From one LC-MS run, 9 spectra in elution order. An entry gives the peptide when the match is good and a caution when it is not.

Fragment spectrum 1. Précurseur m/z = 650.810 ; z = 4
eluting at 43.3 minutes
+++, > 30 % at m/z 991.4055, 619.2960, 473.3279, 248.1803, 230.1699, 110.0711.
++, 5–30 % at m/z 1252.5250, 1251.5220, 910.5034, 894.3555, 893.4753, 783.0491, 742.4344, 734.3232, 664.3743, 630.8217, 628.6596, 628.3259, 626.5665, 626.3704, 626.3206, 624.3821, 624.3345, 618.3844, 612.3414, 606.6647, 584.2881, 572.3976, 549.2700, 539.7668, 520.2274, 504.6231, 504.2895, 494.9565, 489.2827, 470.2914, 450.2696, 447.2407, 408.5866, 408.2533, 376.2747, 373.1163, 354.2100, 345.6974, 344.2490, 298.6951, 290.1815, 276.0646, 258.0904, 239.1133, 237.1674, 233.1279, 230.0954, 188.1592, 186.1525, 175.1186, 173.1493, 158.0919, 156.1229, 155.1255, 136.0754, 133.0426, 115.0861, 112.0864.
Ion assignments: 110.0711 (imm(H)), 112.0864 (imm(R-NH3)), 133.0426 (imm(C(cam))), 136.0754 (imm(Y)), 158.0919 (y1-NH3), 175.1186 (y1), 230.1699 (intact tag), 354.2100 (b4-H3PO4 2+), 373.1163 (int(PC[Carbamidomethyl]D)), 447.2407 (b6-H3PO4 2+), 470.2914 (b2-NH3), 520.2274 (y4), 618.3844 (int(K[TMT6plex]PY)), 619.2960 (y5), 624.3821 (b3), 734.3232 (y6), 893.4753 (b6-H3PO4), 894.3555 (y7), 991.4055 (y8), 1251.5220 (y10), 1252.5250 (y10 M+1)
Proposed sequence: [TMT6plex]-RTHT[Phospho]GEK[TMT6plex]PYPC[Carbamidomethyl]DVC[Carbamidomethyl]GQR isolated at M+1
Est. probability: 95%
Backbone bonds with an ion: 8 of 16 | Precursor neutral mass: 2599.211 Da (M+1 peak)

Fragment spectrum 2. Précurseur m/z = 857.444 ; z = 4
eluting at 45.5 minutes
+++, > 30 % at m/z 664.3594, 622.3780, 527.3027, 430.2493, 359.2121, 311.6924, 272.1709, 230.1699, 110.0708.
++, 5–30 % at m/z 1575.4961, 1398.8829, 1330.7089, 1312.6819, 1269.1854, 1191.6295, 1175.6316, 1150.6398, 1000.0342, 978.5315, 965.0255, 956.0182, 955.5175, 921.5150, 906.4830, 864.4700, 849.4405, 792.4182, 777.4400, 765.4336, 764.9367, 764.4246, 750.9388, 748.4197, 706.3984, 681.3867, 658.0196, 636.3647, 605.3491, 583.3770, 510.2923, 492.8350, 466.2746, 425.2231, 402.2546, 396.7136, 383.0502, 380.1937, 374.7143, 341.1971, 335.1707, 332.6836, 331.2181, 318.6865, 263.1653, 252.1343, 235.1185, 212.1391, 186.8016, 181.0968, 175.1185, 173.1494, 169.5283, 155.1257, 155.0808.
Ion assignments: 110.0708 (imm(H)), 155.0808 (int(GP)), 175.1185 (y1), 230.1699 (intact tag), 235.1185 (int(PH)), 252.1343 (int(GPP)), 263.1653 (y4 2+), 272.1709 (y2), 311.6924 (y5 2+), 331.2181 (a1), 332.6836 (b4 2+), 359.2121 (b1), 374.7143 (y7-H3PO4 2+), 380.1937 (int(QGPP)), 396.7136 (b5 2+), 402.2546 (a2), 425.2231 (b6 2+), 430.2493 (b2), 510.2923 (b10 3+), 527.3027 (b3), 583.3770 (int(PQK[TMT6plex])), 605.3491 (y5-NH3), 622.3780 (y5), 636.3647 (a4), 664.3594 (b4), 748.4197 (y7-H3PO4), 764.4246 (a5), 764.9367 (b10 2+), 765.4336 (b10 2+ M+1), 792.4182 (b5), 849.4405 (b6), 906.4830 (y9-H3PO4), 955.5175 (b14-H2O 2+), 956.0182 (b14-H2O 2+ M+1), 1000.0342 (b15 2+), 1175.6316 (y12-H3PO4)
Proposed sequence: [TMT6plex]-EAPHQGPPQK[TMT6plex]PSQSAPGPTASAGS[Phospho]PPRPR isolated at M+1
Est. probability: 99%
Backbone bonds with an ion: 12 of 28 | Precursor neutral mass: 3425.747 Da (M+1 peak)

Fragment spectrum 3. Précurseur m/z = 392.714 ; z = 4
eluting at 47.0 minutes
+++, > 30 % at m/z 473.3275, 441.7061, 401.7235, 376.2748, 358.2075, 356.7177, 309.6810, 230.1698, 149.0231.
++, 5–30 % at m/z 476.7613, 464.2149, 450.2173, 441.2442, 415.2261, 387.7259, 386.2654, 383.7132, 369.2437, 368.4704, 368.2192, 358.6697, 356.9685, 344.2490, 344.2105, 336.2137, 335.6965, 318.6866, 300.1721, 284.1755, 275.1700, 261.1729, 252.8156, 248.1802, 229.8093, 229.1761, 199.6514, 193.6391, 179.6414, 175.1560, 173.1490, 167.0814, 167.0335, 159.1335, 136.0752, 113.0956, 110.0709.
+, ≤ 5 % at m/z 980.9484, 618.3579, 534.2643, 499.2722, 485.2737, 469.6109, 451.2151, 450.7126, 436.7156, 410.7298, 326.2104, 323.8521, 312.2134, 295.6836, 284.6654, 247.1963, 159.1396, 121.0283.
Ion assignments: 136.0752 (imm(Y)), 193.6391 (b1 2+), 230.1698 (intact tag), 275.1700 (b2 2+), 309.6810 (b3-H3PO4 2+), 358.2075 (b4-H3PO4 2+), 358.6697 (b3 2+), 376.2748 (y1), 401.7235 (b5-H3PO4 2+), 441.7061 (b5-H2O 2+), 450.7126 (b5 2+), 451.2151 (b5 2+ M+1), 473.3275 (y2), 618.3579 (b3-H3PO4)
Proposed sequence: [TMT6plex]-RYS[Phospho]PSPPPK[TMT6plex] isolated at M+1
Est. probability: 90%
Backbone bonds with an ion: 6 of 8 | Precursor neutral mass: 1566.827 Da (M+1 peak)

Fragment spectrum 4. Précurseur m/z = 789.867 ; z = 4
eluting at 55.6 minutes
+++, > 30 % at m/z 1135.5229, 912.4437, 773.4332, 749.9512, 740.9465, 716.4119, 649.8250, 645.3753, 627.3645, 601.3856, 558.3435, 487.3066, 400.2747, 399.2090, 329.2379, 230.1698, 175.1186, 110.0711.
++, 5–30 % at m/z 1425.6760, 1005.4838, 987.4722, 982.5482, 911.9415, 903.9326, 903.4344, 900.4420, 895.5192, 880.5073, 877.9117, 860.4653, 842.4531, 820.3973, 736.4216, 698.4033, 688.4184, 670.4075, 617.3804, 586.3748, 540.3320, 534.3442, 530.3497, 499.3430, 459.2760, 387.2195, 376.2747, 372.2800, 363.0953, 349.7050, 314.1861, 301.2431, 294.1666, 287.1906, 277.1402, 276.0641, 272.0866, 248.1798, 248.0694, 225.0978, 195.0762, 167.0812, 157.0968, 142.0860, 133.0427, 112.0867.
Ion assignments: 110.0711 (imm(H)), 112.0867 (imm(R-NH3)), 133.0427 (imm(C(cam))), 175.1186 (y1), 225.0978 (int(SH)), 230.1698 (intact tag), 248.0694 (int(SC[Carbamidomethyl])), 276.0641 (int(C[Carbamidomethyl]D)), 294.1666 (y2-H2O), 301.2431 (a1), 329.2379 (b1), 363.0953 (int(SC[Carbamidomethyl]D)), 372.2800 (a2), 399.2090 (y3), 400.2747 (b2), 487.3066 (b3), 530.3497 (a4), 540.3320 (b4-H2O), 558.3435 (b4), 617.3804 (a5), 627.3645 (b5-H2O), 645.3753 (b5), 649.8250 (y11 2+), 688.4184 (a6), 698.4033 (b6-H2O), 716.4119 (b6), 773.4332 (b7), 820.3973 (y14-NH3 2+), 842.4531 (b8-H2O), 860.4653 (b8), 911.9415 (y16-H3PO4 2+), 912.4437 (y16-H3PO4 2+ M+1), 987.4722 (y9-H2O), 1005.4838 (y9), 1135.5229 (b10)
Proposed sequence: [TMT6plex]-VASASAGSC[Carbamidomethyl]DVPS[Phospho]PFNHRPGSHLDSHR isolated at M+2
Est. probability: 80%
Not ruled out: [TMT6plex]-VASASAGSC[Carbamidomethyl]DVPS[Phospho]PFN[Deamidated]HRPGSHLDSHR isolated at M+1 (confidence 15%)
The extra dalton could be deamidation or an isotope peak.
Precursor neutral mass: 3155.439 Da (M+2 peak)

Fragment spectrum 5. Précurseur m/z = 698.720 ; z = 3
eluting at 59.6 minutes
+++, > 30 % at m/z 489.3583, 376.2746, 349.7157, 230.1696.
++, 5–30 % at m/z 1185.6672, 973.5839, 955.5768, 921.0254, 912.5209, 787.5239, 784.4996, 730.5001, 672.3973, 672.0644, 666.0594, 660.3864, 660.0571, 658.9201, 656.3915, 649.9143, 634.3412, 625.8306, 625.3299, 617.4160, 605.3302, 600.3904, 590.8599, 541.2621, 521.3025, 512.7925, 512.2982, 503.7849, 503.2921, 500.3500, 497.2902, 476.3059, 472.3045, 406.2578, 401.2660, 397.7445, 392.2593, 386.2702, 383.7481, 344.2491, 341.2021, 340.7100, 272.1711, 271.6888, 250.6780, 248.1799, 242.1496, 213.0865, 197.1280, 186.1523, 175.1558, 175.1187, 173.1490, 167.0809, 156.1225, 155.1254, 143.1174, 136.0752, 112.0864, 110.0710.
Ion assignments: 112.0864 (imm(R-NH3)), 230.1696 (intact tag), 271.6888 (b2 2+), 349.7157 (b4-H3PO4 2+), 376.2746 (y1), 386.2702 (b1), 406.2578 (b5-H3PO4 2+), 489.3583 (y2), 512.2982 (b7-H3PO4 2+), 600.3904 (y3-NH3), 605.3302 (b9-H3PO4 2+), 617.4160 (y3), 666.0594 (precursor-H3PO4 3+), 730.5001 (y4), 787.5239 (y5), 955.5768 (y7-H2O), 973.5839 (y7), 1185.6672 (y9)
Proposed sequence: [TMT6plex]-RRS[Phospho]SLPN[Deamidated]GEGLQLK[TMT6plex]
Est. probability: 90%
Backbone bonds with an ion: 9 of 13 | Precursor neutral mass: 2093.138 Da

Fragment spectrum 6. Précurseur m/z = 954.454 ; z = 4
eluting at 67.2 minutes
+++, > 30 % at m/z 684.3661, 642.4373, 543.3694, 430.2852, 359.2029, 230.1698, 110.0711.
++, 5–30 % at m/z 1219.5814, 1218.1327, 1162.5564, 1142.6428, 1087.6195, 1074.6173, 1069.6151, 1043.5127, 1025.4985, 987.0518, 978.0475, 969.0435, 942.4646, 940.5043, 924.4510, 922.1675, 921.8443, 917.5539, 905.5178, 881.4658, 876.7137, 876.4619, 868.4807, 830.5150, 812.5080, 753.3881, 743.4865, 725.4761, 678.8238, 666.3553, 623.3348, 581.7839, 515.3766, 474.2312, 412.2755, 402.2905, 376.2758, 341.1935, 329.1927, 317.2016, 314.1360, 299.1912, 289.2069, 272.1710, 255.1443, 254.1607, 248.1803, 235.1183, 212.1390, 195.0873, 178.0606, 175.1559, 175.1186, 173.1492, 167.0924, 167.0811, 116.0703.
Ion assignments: 110.0711 (imm(H)), 167.0924 (int(HG-CO)), 175.1186 (y1), 195.0873 (int(HG)), 230.1698 (intact tag), 235.1183 (int(PH)), 254.1607 (y2-H2O), 255.1443 (y2-NH3), 272.1710 (y2), 289.2069 (a1), 317.2016 (b1), 341.1935 (y3-H2O), 359.2029 (y3), 402.2905 (a2), 412.2755 (b2-H2O), 430.2852 (b2), 474.2312 (y4), 515.3766 (a3), 543.3694 (b3), 581.7839 (y11-H3PO4 2+), 642.4373 (b4), 666.3553 (y6-H2O), 678.8238 (y13-H3PO4 2+), 684.3661 (y6), 725.4761 (b5-H2O), 743.4865 (b5), 753.3881 (y7-H3PO4), 812.5080 (b6-H2O), 830.5150 (b6), 917.5539 (b7), 924.4510 (y9-H3PO4), 1025.4985 (y10-H3PO4), 1087.6195 (b9-H3PO4), 1162.5564 (y11-H3PO4), 1219.5814 (y12-H3PO4)
Proposed sequence: [TMT6plex]-SLIVTSSTS[Phospho]PT[Phospho]LPRPHSPLHGHTGNS[Phospho]PLDSPR
Est. probability: 70%
Not ruled out: [TMT6plex]-SLIVTSST[Phospho]SPT[Phospho]LPRPHSPLHGHTGNS[Phospho]PLDSPR (confidence 15%); [TMT6plex]-SLIVTSST[Phospho]S[Phospho]PTLPRPHSPLHGHTGNS[Phospho]PLDSPR (confidence 10%)
Too few site-determining ions to place the modification firmly.
Precursor neutral mass: 3813.787 Da

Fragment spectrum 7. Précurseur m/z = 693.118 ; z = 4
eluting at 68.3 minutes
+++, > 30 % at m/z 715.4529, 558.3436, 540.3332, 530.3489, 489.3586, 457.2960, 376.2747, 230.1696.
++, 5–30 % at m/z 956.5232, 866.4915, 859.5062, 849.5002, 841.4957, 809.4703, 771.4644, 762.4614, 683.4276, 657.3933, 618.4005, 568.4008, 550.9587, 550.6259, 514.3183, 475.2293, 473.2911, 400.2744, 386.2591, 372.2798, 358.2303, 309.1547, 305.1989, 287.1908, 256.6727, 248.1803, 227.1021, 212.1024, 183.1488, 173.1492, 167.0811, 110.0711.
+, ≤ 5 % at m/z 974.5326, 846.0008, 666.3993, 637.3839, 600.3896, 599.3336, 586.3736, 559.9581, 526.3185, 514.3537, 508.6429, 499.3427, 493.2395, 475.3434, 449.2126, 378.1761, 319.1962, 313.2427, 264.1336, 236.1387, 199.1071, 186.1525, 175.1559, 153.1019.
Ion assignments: 199.1071 (int(TP)), 212.1024 (int(PN)), 227.1021 (int(PE)), 230.1696 (intact tag), 287.1908 (b1), 309.1547 (int(PPN)), 358.2303 (y4 2+), 372.2798 (a2), 376.2747 (y1), 400.2744 (b2), 457.2960 (b3), 473.2911 (int(K[TMT6plex]N[Deamidated])), 489.3586 (y2), 530.3489 (a4), 540.3332 (b4-H2O), 558.3436 (b4), 568.4008 (int(PIK[TMT6plex])), 586.3736 (int(IK[TMT6plex]N[Deamidated])), 600.3896 (y3-H2O), 618.4005 (y3), 637.3839 (b5-H2O), 657.3933 (y8-H2O 2+), 666.3993 (y8 2+), 683.4276 (int(PIK[TMT6plex]N[Deamidated])), 715.4529 (y4), 762.4614 (y10-H2O 2+), 771.4644 (y10 2+), 841.4957 (y6-H2O), 859.5062 (y6), 866.4915 (b7), 956.5232 (y7-H2O), 974.5326 (y7)
Proposed sequence: [TMT6plex]-GIGTPPNT[Phospho]T[Phospho]PIK[TMT6plex]N[Deamidated]GSPEIK[TMT6plex]
Est. probability: 90%
Backbone bonds with an ion: 13 of 18 | Precursor neutral mass: 2768.443 Da

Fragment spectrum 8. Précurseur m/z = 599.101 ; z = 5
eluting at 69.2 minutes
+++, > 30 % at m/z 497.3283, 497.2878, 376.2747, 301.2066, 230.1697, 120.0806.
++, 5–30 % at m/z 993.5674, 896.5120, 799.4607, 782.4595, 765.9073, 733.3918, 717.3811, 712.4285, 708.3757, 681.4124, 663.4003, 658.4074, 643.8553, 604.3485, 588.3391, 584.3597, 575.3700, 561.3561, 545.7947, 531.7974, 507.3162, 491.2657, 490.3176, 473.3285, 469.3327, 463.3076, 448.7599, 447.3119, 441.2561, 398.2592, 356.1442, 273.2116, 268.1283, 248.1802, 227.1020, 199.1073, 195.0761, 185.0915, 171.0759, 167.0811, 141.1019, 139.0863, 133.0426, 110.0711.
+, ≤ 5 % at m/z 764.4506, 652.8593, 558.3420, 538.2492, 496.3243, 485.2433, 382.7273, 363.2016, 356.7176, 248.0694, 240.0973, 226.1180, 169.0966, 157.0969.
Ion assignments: 230.1697 (intact tag), 376.2747 (y1), 490.3176 (y2), 491.2657 (b3), 561.3561 (y3), 604.3485 (b4), 658.4074 (y4), 733.3918 (b5)
Proposed sequence: [TMT6plex]-SSSLEM[Oxidation]T[Phospho]PYNTPQLSPATTPANK[TMT6plex] isolated at M+2
Est. probability: 35%
Not ruled out: [TMT6plex]-SSSLEM[Oxidation]TPY[Phospho]NTPQLSPATTPANK[TMT6plex] isolated at M+2 (confidence 15%); [TMT6plex]-SSSLEM[Oxidation]TPYNTPQLS[Phospho]PATTPANK[TMT6plex] isolated at M+2 (confidence 10%); [TMT6plex]-SSSLEM[Oxidation]TPYNT[Phospho]PQLSPATTPANK[TMT6plex] isolated at M+2 (confidence 10%)
Too few site-determining ions to place the modification firmly.
Precursor neutral mass: 2990.469 Da (M+2 peak)

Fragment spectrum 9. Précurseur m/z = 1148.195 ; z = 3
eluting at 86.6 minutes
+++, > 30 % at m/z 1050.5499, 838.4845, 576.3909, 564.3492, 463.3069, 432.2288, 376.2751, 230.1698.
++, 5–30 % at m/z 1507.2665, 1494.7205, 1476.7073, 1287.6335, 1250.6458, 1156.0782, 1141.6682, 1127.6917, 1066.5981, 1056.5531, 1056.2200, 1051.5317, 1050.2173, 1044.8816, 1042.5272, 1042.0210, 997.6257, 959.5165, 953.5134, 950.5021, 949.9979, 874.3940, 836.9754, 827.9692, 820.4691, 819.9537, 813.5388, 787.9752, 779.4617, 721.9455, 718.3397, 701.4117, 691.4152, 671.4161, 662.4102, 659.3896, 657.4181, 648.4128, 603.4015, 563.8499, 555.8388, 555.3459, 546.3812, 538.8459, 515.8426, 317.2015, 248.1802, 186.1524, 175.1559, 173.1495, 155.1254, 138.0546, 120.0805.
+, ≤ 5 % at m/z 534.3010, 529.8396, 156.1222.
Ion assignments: 120.0805 (imm(F)), 230.1698 (intact tag), 317.2015 (b1), 376.2751 (y1), 432.2288 (b2), 463.3069 (y2), 529.8396 (b5 2+), 564.3492 (b6-H3PO4 2+), 576.3909 (y3), 662.4102 (b8-H3PO4 2+), 691.4152 (y4), 701.4117 (b4), 820.4691 (y5-H2O), 838.4845 (y5), 953.5134 (y6), 1066.5981 (y7), 1127.6917 (b6-H3PO4), 1250.6458 (y9-H3PO4), 1494.7205 (y11-H3PO4)
Proposed sequence: [TMT6plex]-SDLRK[TMT6plex]S[Phospho]PVFS[Phospho]DEDS[Phospho]DLDFDISK[TMT6plex]
Est. probability: 85%
Backbone bonds with an ion: 11 of 21 | Precursor neutral mass: 3441.563 Da

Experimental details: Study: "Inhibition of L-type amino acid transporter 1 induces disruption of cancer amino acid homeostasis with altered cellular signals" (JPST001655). The sample analysed here came from Homo sapiens. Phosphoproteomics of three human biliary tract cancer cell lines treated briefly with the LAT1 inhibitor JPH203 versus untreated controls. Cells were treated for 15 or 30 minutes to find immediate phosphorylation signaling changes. Recorded for this sample: material: biliary tract cancer cells; strain: KKU-100; time: 15 min; extract: Fe(III)-IMAC phosphopeptide enrichment. Protease for the digest: trypsin. Recorded on Q Exactive.